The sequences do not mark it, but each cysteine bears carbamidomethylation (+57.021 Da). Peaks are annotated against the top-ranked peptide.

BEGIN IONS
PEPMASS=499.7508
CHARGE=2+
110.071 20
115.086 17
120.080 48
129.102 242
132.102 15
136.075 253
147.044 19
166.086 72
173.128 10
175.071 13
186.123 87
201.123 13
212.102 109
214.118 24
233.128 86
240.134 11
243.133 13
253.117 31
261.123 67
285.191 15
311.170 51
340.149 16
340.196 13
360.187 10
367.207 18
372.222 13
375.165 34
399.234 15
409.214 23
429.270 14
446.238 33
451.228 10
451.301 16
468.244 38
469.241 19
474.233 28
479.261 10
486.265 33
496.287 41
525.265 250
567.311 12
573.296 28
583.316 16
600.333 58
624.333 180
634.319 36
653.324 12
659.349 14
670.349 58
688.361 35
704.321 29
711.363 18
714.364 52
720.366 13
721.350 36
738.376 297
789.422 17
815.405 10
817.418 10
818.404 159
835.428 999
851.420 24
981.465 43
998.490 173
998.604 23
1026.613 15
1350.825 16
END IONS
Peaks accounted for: 166.086 (y1), 253.117 (y2), 340.149 (y3), 468.244 (y4), 525.265 (y5), 624.333 (y6), 738.376 (y7), 835.428 (y8), 261.123 (b2), 375.165 (b3), 474.233 (b4), 659.349 (b6), 720.366 (y7-H2O), 721.350 (y7-NH3), 817.418 (y8-H2O), 818.404 (y8-NH3), 409.214 (y8-H2O^2+), 815.405 (b8-H2O), 233.128 (a2), 446.238 (a4), 998.490 (p), 175.071 (int. SS), 186.123 (int. GK), 212.102 (int. PN), 214.118 (int. NV), 285.191 (int. VGK), 311.170 (int. PNV), 360.187 (int. GKSS), 372.222 (int. VGKS), 399.234 (int. NVGK), 496.287 (int. PNVGK), 583.316 (int. PNVGKS), 120.080 (immonium F), 136.075 (immonium Y)
ID: YPNVGKSSF
Estimated confidence: very strong, 99%
Elemental formula: C46H67N11O14
Calculated monoisotopic mass: 997.4869 Da
Bond coverage: 8 of 8
Protein match: GTP-binding protein 4 (GTPBP4, Q9BZE4)
Protein positions: 176-184
Order taken from the database: none

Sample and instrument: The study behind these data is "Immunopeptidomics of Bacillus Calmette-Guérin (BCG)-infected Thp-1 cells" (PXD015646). Recorded for this sample: organism: Homo sapiens infected with Mycobacterium bovis BCG; strain: THP-1; material: macrophage-like cells (PMA-differentiated); treatment: infection with BCG-GFP; extract: HLA class I-bound peptides (W6/32 immunoprecipitation); fraction: pooled odd HPLC fractions. No digest: the peptides were measured without adding a protease. The mass spectrometer was Orbitrap Fusion Lumos.